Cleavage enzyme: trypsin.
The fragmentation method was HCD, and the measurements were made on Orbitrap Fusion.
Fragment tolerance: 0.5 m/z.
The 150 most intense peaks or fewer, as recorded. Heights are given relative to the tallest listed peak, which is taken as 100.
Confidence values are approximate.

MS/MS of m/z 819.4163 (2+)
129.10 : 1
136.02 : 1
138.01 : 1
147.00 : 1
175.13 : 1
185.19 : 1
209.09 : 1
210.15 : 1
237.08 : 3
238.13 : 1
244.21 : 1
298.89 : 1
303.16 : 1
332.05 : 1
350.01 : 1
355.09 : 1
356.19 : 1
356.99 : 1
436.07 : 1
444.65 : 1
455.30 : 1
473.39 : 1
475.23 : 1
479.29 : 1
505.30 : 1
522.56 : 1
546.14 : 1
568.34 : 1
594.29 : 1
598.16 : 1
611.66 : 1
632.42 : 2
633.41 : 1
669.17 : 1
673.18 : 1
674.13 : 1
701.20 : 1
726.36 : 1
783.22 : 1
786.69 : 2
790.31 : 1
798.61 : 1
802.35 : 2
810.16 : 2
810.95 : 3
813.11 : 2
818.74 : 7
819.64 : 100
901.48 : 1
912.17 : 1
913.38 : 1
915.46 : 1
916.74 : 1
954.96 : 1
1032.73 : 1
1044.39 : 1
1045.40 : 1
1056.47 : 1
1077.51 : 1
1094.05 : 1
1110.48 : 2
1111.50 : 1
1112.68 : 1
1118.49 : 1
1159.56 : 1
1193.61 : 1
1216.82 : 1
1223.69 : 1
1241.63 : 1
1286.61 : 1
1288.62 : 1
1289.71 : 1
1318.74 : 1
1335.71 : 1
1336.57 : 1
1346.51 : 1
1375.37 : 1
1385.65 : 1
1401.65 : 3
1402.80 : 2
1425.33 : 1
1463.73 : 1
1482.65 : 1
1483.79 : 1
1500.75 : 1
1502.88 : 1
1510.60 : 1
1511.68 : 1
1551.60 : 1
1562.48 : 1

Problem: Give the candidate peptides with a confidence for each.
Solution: HVIEDEIKQNEQR
Confidence: 0.99

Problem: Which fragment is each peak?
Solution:
175.13 y1
209.09 a2
237.08 b2
303.16 y2
332.05 b3-18
350.01 b3
479.29 b4
546.14 y4
594.29 b5
674.13 y5
701.20 y11^2+
802.35 y6
810.16 parent-18^2+
915.46 y7
1044.39 y8
1159.56 y9
1288.62 y10
1289.71 y10 iso1
1318.74 b11-17
1335.71 b11
1401.65 y11
1402.80 y11 iso1
1463.73 b12
1482.65 y12-18
1483.79 y12-17
1500.75 y12

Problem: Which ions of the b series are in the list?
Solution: b2, b3, b4, b5, b11 and b12.

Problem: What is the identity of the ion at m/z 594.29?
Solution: Ion: b5. m/z: 594.29. Corresponds to the first 5 residues (HVIED), charge 1+.

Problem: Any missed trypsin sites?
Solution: 1 altogether: after K8.